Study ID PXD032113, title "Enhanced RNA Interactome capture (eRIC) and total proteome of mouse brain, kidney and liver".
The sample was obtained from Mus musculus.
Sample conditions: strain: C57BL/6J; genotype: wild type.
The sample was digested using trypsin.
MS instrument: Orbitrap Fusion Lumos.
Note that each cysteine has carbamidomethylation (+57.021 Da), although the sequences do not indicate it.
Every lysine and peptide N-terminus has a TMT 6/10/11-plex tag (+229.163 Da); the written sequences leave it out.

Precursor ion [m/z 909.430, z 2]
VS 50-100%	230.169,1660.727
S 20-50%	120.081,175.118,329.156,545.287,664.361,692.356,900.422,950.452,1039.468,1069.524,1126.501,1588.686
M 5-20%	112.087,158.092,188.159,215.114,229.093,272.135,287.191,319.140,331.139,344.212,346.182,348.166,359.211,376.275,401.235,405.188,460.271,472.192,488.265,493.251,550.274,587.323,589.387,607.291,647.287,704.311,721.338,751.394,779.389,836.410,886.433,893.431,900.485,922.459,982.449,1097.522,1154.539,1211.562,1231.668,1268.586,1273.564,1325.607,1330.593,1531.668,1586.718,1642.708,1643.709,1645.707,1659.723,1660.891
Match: GGGSGFSGGGFGGGGFGGGR (secure, 99%)
Modifications: only the fixed ones
Formula: C75[13C]4H113N24[15N]O25
Intensity explained: 70%
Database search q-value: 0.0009
From protein: Keratin, type II cytoskeletal 2 epidermal (KRT2, P35908)
Location: 103-122
Protein's organism: Homo sapiens
Neutral mass: 1816.845 Da
Termini: one end was not made by the enzyme
Matched peaks: {"intact tag": 230.17, "b10": 950.45, "p-H2O^2+": 900.42, "b6": 692.36, "immonium F": 120.08, "y1": 175.12, "b5": 545.29, "y14": 1126.50, "a6": 664.36, "y13": 1039.47, "a11": 1069.52, "y4-NH3": 329.16, "a4": 460.27, "b1": 287.19, "b11": 1097.52, "y19": 1531.67, "b2": 344.21, "b4": 488.27, "b15": 1325.61, "b12": 1154.54, "b7": 779.39, "y1-NH3": 158.09, "b8": 836.41, "y16": 1330.59, "y9": 721.34, "b3": 401.24, "y12": 982.45, "y3-NH3": 272.14, "y6": 550.27, "b13": 1211.56, "y15": 1273.56, "b9": 893.43, "y4": 346.18, "y2-NH3": 215.11, "y7": 607.29, "b14": 1268.59, "y8-NH3": 647.29, "int(GGGG)": 229.09, "a7": 751.39, "int(GGGF)": 319.14, "immonium R-NH3": 112.09, "y9-NH3": 704.31, "b18": 1586.72, "y5": 493.25, "a10": 922.46}